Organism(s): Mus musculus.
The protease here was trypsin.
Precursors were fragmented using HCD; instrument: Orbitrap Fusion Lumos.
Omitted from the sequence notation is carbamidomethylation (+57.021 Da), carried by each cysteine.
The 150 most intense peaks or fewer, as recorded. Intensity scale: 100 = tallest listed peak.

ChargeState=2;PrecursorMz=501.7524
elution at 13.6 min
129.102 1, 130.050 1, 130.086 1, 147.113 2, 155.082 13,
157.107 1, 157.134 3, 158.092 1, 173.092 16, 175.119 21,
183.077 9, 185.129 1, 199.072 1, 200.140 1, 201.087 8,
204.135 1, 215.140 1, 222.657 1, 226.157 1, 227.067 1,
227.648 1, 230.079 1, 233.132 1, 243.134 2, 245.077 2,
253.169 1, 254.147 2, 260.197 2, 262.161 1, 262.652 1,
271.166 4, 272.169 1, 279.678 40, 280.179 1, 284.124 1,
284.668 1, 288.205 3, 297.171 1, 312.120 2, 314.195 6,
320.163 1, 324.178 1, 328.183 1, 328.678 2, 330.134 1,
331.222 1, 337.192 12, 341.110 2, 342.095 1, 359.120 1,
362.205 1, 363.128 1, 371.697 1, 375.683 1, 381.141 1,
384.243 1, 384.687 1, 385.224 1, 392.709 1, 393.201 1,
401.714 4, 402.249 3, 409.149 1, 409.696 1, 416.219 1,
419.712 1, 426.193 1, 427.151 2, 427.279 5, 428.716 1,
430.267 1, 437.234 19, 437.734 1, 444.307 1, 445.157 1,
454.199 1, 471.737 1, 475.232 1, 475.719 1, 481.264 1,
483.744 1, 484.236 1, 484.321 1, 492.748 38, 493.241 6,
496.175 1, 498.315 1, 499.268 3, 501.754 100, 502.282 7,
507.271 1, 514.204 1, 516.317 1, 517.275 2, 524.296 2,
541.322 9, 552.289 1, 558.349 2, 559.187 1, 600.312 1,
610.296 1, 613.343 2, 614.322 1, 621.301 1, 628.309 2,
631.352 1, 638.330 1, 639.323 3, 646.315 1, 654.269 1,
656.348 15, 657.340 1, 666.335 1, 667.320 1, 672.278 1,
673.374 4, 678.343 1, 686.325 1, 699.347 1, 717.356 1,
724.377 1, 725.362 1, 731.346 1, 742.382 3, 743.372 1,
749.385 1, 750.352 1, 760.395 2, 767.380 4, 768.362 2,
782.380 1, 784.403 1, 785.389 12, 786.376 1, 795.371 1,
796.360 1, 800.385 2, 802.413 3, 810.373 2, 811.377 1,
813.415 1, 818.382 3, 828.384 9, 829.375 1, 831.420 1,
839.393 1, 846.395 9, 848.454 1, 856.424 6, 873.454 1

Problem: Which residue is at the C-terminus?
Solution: That is arginine (R).

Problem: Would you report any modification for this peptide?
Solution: Modifications to report: none.

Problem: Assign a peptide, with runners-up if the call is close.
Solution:
- EAEDNLRR, firm, 99%

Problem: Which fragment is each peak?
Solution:
158.092  y1-NH3
173.092  a2
175.119  y1
183.077  b2-H2O
201.087  b2
227.067  int(ED-H2O)
230.079  int(DN)
245.077  int(ED)
271.166  y4-NH3++
279.678  y4++
280.179  y4++ isotope
312.120  b3-H2O
314.195  y2-NH3
328.183  y5-H2O++
328.678  y5-NH3++
330.134  b3
331.222  y2
337.192  y5++
341.110  int(EDN-H2O)
359.120  int(EDN)
392.709  y6-H2O++
393.201  y6-NH3++
401.714  y6++
427.151  b4-H2O
427.279  y3-NH3
428.716  y7-NH3++
437.234  y7++
437.734  y7++ isotope
444.307  y3
445.157  b4
492.748  prec-H2O++
493.241  prec-NH3++
501.754  prec++
541.322  y4-NH3
558.349  y4
654.269  b6-H2O
656.348  y5-NH3
672.278  b6
673.374  y5
784.403  y6-H2O
785.389  y6-NH3
802.413  y6
810.373  b7-H2O
811.377  b7-H2O isotope
828.384  b7
856.424  y7-NH3
873.454  y7

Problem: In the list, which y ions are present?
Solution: y1, y2, y3, y4, y5, y6 and y7.

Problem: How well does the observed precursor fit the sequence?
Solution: m/z (calc) = 501.7518; error = +1.2 ppm.

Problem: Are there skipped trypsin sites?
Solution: missed=1; after R7.